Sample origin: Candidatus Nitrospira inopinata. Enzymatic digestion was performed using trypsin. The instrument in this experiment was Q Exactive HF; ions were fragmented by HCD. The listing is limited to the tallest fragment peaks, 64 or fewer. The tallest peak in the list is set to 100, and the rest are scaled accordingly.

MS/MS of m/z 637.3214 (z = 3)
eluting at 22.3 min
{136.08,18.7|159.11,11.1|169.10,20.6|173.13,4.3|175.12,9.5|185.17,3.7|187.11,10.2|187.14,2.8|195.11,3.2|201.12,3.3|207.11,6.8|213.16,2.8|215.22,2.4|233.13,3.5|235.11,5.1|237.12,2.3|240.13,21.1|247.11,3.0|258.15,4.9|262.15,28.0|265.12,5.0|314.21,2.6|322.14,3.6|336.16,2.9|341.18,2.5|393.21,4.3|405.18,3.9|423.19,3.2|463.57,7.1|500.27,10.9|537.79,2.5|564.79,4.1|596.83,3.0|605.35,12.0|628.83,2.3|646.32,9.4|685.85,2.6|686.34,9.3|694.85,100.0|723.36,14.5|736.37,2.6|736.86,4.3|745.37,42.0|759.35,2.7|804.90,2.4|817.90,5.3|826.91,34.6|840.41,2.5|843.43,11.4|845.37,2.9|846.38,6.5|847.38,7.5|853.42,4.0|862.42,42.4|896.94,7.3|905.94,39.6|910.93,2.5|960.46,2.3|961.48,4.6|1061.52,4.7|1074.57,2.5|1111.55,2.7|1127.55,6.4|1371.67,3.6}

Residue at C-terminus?
Arginine [R].

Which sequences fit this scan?
VSAYTPYERPQNIESR (confidence 99%)

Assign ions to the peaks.
y(11)^2 (694.85), y(14)^2 (862.42), y(12)^2 (745.37), y(15)^2 (905.94), y(13)^2 (826.91), y(2) (262.15), b(3)-18 (240.13), b(2)-18 (169.10), Y immonium (136.08), y(7) (843.43), a(2) (159.11), y(8)^2 (500.27), b(2) (187.11), y(1) (175.12), y(10)^2 (646.32), y(11)-17^2 (686.34), y(15)-18^2 (896.94), int. AY-28 (207.11), y(13)-18^2 (817.90), int. AY (235.11), int. YT (265.12), b(3) (258.15), y(12)-17^2 (736.86), y(9)^2 (564.79), y(14)-18^2 (853.42), y(11)-17 (1371.67), int. SAY (322.14), int. SAYT (423.19), int. YT-18 (247.11), int. AYT (336.16), y(9)-17 (1111.55), y(12)-18^2 (736.37), y(11)-18^2 (685.85), int. YT-28 (237.12)